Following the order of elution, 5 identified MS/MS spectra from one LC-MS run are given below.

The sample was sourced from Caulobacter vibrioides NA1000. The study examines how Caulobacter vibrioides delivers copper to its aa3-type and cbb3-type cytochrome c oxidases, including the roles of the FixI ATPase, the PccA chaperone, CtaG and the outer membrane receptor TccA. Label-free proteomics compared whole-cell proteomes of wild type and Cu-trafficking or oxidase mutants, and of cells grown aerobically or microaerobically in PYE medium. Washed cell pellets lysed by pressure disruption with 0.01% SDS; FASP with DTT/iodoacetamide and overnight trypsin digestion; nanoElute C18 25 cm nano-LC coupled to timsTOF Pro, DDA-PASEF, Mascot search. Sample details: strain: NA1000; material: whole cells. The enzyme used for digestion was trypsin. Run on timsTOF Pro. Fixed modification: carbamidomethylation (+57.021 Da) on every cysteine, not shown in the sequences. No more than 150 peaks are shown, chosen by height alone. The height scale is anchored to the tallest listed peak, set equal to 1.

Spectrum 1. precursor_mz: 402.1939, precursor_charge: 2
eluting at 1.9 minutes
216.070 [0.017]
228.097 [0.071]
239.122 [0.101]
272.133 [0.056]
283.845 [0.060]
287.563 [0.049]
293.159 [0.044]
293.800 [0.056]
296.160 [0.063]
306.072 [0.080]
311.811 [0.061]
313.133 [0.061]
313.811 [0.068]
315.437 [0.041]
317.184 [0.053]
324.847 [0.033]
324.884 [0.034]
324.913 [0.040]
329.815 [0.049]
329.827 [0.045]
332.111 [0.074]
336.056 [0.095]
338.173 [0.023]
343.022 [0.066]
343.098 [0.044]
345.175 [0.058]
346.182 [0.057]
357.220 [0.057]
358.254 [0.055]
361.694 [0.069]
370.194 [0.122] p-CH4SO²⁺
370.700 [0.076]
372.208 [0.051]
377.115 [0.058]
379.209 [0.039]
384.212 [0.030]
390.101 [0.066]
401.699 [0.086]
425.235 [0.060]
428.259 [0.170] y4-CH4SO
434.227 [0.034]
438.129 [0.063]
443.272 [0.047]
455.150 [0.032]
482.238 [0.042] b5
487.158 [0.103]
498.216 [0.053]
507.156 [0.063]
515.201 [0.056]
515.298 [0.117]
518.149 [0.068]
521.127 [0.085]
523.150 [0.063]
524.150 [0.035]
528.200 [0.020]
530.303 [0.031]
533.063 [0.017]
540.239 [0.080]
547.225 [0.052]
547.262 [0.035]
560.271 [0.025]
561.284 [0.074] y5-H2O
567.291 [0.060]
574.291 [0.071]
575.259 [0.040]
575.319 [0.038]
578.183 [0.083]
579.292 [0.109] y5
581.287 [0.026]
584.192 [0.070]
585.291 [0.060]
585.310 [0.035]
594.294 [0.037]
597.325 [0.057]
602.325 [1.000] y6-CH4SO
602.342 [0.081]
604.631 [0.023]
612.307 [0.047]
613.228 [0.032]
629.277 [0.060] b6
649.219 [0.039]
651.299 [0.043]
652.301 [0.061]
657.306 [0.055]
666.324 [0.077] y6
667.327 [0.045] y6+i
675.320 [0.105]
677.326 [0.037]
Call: HSSAVM(ox)R
Match probability: 0.90

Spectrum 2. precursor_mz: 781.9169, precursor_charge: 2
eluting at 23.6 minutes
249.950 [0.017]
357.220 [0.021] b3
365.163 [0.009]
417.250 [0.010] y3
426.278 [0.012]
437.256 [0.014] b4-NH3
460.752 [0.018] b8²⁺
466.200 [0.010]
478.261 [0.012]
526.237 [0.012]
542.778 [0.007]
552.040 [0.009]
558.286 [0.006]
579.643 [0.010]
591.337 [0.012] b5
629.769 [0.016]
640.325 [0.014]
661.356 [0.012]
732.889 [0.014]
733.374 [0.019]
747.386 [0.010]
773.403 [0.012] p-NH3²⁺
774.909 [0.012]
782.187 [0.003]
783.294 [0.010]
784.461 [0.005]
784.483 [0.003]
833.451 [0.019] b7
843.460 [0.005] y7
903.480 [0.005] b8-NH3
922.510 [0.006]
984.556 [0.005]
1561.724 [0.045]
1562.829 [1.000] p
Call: LSRPHELSPELER
Match probability: 0.90

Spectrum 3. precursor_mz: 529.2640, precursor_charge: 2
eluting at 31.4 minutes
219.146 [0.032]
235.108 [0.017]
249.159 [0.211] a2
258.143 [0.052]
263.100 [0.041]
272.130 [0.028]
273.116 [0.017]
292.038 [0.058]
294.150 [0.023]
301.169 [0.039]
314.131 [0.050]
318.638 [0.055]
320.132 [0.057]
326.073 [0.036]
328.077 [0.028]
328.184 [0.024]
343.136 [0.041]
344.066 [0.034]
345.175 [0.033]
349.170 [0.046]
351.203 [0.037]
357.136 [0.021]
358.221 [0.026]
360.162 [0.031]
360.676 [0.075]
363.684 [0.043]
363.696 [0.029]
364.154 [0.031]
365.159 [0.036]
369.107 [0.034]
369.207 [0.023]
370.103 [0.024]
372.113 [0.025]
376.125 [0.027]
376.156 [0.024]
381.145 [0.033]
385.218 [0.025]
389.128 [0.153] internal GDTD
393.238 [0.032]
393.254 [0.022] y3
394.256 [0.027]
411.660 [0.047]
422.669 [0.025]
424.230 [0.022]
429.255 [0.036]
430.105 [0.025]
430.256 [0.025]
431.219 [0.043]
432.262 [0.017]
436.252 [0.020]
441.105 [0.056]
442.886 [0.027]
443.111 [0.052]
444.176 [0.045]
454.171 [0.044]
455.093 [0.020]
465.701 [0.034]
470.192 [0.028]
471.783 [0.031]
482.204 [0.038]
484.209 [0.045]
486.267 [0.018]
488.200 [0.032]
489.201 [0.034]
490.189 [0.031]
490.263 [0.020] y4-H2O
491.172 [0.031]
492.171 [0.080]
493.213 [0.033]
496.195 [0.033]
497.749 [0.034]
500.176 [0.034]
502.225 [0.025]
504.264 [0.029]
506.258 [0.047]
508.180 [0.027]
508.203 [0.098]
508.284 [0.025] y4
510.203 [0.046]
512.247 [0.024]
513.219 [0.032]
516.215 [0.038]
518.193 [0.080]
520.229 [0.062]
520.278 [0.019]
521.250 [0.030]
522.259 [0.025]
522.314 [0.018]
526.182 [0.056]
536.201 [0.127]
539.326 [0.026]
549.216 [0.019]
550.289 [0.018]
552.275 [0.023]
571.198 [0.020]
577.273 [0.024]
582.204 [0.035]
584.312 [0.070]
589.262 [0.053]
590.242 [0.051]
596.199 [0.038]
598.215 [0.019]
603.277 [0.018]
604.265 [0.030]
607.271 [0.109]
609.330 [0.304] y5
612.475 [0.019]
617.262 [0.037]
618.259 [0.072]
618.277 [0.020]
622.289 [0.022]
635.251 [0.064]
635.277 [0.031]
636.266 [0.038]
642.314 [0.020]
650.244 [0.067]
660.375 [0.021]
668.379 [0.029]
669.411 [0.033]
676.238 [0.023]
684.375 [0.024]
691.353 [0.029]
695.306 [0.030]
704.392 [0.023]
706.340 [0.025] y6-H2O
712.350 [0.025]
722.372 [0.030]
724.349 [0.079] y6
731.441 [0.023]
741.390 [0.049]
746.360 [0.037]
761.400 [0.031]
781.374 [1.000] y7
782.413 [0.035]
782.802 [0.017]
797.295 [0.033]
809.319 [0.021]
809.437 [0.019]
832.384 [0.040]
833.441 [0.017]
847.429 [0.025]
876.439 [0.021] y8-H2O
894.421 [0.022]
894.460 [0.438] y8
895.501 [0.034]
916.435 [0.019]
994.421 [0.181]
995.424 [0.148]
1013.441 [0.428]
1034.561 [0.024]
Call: YLGDTDFVK
Match probability: 0.98

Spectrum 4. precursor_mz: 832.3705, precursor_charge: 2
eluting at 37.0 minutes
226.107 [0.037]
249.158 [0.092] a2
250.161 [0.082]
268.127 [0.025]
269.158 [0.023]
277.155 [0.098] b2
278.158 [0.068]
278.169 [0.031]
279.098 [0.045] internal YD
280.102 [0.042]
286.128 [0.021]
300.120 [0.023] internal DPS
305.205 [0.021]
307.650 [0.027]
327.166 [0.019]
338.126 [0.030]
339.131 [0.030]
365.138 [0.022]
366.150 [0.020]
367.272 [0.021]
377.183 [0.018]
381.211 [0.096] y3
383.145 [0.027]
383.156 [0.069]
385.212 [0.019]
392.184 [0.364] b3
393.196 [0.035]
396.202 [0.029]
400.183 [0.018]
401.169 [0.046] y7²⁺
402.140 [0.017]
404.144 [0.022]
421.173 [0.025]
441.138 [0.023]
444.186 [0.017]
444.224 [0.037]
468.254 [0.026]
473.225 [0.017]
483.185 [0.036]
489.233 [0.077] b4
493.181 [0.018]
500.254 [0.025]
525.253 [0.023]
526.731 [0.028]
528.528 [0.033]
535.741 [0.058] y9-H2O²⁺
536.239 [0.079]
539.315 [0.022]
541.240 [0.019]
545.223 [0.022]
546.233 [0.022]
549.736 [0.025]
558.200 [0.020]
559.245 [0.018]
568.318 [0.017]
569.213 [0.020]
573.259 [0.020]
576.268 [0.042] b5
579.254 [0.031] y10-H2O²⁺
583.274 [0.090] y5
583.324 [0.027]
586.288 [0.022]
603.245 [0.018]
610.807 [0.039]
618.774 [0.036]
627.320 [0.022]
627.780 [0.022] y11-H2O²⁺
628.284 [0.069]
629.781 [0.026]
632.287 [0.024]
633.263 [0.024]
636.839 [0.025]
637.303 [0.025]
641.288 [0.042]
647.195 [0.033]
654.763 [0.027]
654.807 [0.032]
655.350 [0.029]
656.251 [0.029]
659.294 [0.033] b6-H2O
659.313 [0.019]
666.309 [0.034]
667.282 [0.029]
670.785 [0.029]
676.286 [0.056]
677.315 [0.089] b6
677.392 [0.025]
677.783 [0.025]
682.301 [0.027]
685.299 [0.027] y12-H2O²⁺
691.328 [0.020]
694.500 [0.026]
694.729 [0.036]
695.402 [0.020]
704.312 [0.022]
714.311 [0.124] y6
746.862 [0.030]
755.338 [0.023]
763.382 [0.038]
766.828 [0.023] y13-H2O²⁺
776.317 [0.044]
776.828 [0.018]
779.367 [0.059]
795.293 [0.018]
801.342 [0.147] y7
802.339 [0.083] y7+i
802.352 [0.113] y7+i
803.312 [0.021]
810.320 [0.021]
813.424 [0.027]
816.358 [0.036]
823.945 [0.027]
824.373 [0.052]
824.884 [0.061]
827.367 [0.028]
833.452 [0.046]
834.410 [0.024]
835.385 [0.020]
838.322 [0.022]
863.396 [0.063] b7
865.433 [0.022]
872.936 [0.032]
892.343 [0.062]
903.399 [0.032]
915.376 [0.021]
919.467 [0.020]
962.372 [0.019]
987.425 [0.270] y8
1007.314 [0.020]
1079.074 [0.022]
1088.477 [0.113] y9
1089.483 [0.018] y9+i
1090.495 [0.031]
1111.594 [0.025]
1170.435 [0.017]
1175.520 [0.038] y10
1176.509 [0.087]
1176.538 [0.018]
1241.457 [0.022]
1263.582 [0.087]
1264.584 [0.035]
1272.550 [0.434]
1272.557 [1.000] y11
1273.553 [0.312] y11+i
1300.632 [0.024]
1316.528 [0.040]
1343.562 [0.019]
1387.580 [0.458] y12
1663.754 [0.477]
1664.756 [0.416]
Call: LYDPSTWSMSDYAK
Match probability: 0.99

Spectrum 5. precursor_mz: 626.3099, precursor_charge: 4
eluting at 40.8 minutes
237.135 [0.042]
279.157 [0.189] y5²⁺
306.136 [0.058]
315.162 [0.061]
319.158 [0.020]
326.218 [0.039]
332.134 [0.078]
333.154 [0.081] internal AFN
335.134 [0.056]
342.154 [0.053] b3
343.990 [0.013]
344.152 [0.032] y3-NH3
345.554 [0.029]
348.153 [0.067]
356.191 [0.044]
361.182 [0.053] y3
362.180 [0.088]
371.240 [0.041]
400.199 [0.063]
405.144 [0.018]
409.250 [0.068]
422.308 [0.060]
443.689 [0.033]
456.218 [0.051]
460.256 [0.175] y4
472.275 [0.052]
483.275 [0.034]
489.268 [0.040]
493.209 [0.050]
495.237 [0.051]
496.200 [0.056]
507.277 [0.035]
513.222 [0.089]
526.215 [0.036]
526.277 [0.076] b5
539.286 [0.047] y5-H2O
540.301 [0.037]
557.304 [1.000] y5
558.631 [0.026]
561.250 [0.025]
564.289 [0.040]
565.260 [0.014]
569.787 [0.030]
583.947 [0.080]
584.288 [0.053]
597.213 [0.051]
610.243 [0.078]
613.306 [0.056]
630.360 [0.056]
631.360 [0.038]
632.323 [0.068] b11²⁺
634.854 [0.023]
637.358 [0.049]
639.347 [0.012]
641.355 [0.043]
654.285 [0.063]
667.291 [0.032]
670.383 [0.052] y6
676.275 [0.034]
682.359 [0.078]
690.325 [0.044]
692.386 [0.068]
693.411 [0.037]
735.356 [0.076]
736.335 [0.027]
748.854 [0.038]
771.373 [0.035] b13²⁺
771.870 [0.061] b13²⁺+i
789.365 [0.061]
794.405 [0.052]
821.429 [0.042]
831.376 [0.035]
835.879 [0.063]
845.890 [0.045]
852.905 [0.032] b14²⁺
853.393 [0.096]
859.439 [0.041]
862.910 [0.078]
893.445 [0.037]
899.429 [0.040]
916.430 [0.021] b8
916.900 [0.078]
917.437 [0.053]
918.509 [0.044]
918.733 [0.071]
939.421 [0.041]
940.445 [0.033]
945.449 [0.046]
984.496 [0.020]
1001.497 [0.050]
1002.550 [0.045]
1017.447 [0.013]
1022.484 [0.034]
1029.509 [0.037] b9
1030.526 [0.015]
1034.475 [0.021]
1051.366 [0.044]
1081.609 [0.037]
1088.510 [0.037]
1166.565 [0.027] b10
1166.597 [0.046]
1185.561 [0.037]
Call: HGFLAFNEIHPDYYQIPVADR
Match probability: 0.98